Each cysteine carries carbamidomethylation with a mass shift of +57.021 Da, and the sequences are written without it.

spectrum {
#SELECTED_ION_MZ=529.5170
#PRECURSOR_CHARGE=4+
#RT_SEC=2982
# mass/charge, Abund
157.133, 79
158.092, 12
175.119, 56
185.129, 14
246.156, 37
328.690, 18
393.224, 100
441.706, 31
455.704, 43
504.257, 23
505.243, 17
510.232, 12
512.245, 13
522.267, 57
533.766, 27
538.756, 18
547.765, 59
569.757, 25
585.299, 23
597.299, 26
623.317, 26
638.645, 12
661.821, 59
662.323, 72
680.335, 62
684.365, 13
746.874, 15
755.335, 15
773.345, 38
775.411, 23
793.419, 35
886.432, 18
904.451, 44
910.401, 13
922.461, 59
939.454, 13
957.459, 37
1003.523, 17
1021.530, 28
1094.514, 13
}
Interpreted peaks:
175.119 → y1
246.156 → y2
393.224 → y3
522.267 → y4
623.317 → y5
680.335 → y6
793.419 → y7
922.461 → y8
1021.530 → y9
185.129 → b2
585.299 → b5
684.365 → b6
957.459 → b9
1094.514 → b10
547.765 → b10²⁺
597.299 → b11²⁺
661.821 → b12²⁺
746.874 → b14²⁺
158.092 → y1-NH3
504.257 → y4-H2O
505.243 → y4-NH3
662.323 → y6-H2O
775.411 → y7-H2O
904.451 → y8-H2O
1003.523 → y9-H2O
939.454 → b9-H2O
538.756 → b10-H2O²⁺
157.133 → a2
Leading candidate: AIDREVEGSHVEIGTEFAR, high, 99%
PTMs: none; Theoretical neutral mass: 2114.0392 Da; Explained intensity: 80%; Cleavages seen: 13 of 18; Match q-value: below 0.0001; Source protein: Ribonuclease Y (rny, Q8DVK7); Observed mass: 2114.039 Da; Order taken from the database: A1-I2, D3-E5, E7-S9

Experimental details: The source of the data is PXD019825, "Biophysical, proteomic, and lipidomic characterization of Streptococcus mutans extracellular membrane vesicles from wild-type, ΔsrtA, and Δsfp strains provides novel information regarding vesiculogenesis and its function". Species of origin: Streptococcus mutans serotype C. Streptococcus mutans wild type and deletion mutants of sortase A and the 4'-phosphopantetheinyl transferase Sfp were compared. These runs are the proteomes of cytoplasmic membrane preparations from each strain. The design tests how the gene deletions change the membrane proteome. Recorded for this sample: material: cytoplasmic membrane; medium: Terleckyj defined medium; genotype: srtA deletion. The digest was prepared with trypsin. The instrument in this experiment was Q Exactive HF.